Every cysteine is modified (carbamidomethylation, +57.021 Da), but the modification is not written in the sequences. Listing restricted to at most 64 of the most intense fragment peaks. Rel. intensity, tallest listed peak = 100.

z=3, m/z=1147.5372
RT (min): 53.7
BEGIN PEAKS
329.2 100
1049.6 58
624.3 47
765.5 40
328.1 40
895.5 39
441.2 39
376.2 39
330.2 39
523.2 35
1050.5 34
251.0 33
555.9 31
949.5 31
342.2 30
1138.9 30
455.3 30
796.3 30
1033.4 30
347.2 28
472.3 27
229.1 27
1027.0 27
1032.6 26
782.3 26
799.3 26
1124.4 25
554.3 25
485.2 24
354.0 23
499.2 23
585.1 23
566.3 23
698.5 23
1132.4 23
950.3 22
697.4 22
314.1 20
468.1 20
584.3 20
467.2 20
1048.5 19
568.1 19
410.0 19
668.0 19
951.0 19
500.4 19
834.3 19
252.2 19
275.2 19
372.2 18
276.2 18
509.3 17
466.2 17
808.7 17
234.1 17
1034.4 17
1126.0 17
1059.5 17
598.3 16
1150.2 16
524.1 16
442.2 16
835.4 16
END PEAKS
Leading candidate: LDVLINNIPGGAPDTFDNCNIEDM[Oxidation]TATFTQK 0.99
Mods: oxidation on M24
Molecular formula: C147H230N38O53S2
Monoisotopic mass: 3439.5912 Da
Matched intensity: 31%
Source protein: NADPH-dependent reductase BacG (bacG, P39644)
Taxon: Bacillus subtilis
Measured neutral mass: 3439.590 Da
Order not shown by the fragments: L1-D2, P9-G10, G11-A12, P13-D23, T25-A26, Q30-K31
Identified fragments: y2 275.2 | y3 376.2 | y4 523.2 | y5 624.3 | y7 796.3 | y8^2 472.3 | y19^2 1132.4 | b2 229.1 | b3 328.1 | b4 441.2 | b5 554.3 | b7 782.3 | b8 895.5 | b10 1049.6 | y4 M+1 524.1 | b10 M+1 1050.5

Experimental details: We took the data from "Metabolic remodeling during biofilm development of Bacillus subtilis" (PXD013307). The sample derives from Bacillus subtilis subsp. subtilis NCIB 3610 = ATCC 6051 = DSM 10. Sample conditions: strain: NCIB 3610; material: pellicle biofilm cells; time: 28 h. Proteolysis was carried out with trypsin. How were the ions fragmented? By HCD. Fragment m/z values are accurate only to about 0.5.